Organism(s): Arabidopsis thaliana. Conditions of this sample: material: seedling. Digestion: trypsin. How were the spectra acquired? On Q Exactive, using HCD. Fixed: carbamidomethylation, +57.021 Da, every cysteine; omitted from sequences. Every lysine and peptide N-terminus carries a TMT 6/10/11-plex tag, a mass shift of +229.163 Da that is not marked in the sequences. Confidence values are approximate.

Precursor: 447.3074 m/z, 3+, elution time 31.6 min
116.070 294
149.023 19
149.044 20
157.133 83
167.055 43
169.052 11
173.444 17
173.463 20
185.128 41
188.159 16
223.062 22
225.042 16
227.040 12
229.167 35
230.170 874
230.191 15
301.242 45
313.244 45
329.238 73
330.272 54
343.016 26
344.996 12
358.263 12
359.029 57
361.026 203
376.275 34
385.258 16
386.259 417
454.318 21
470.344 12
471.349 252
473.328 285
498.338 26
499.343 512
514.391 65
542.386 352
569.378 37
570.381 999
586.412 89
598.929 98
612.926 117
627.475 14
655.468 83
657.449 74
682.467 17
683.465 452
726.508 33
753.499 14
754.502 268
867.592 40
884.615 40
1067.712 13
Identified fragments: 116.070 [y1], 473.328 [y2], 586.412 [y3], 657.449 [y4], 329.238 [b1], 386.259 [b2], 499.343 [b3], 570.381 [b4], 683.465 [b5], 754.502 [b6], 867.592 [b7], 612.926 [b8²⁺], 301.242 [a1], 358.263 [a2], 471.349 [a3], 542.386 [a4], 655.468 [a5], 726.508 [a6], 157.133 [int LA-CO], 185.128 [int LA], 230.170 [tag ion]
Putative IDs:
1. VGLALALKP | 0.50
2. VGIALALKP | 0.50
I/L variants: identical fragment masses.
Precursor neutral mass: 1338.900 Da